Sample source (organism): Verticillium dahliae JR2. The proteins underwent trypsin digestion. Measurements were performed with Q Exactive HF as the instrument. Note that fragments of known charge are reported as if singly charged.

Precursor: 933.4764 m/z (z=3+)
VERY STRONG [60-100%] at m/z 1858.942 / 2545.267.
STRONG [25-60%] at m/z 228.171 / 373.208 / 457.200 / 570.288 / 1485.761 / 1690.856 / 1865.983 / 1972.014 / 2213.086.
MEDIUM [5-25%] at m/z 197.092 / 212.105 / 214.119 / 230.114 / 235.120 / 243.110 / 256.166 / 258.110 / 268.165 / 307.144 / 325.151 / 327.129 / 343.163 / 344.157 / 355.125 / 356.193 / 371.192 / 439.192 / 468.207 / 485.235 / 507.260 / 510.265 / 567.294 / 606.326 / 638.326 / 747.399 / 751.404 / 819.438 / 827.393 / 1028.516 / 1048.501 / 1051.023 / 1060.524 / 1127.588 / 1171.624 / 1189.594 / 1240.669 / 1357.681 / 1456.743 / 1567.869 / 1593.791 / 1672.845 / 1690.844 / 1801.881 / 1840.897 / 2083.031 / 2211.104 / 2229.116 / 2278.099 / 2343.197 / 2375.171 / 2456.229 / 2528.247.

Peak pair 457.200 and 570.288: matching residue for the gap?
The spacing of 113.088 matches leucine or isoleucine (L/I), whose residue mass is 113.084.

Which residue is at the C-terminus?
Lysine, symbol K.

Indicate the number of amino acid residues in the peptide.
25 residues.

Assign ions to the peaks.
- 373.208: y3
- 510.265: y4
- 567.294: y5
- 638.326: y6
- 751.404: y7
- 1028.516: y9
- 1127.588: y10
- 1240.669: y11
- 1456.743: y13
- 1593.791: y14
- 1690.856: y15
- 1858.942: y17
- 1972.014: y18
- 1051.023: y19++
- 2229.116: y20
- 1171.624: y21++
- 2456.229: y22
- 343.163: b3
- 457.200: b4
- 570.288: b5
- 827.393: b7
- 1672.845: y15-H2O
- 2083.031: y19-H2O
- 2211.104: y20-H2O
- 197.092: b2-H2O
- 325.151: b3-H2O
- 439.192: b4-H2O
- 212.105: int TQ-H2O
- 214.119: int VN
- 230.114: int TQ
- 235.120: int PH
- 243.110: int QN
- 258.110: int QE
- 344.157: int TQN
- 356.193: int QNL
- 371.192: int LQE
- 485.235: int NLQE

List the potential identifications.
1) [+42.0106]-ATQNLQELPAPHSELVNYIAGHPEK	high, 99%

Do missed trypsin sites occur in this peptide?
Missed cleavages: none.

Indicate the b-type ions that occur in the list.
b3, b4, b5 and b7.

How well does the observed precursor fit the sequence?
Taking 933.4751 as the calculated m/z, the error equals +1.4 ppm.

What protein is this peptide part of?
Ankyrin repeat protein (BJF96_g7800, A0AA44WDM3), residues 2 to 26.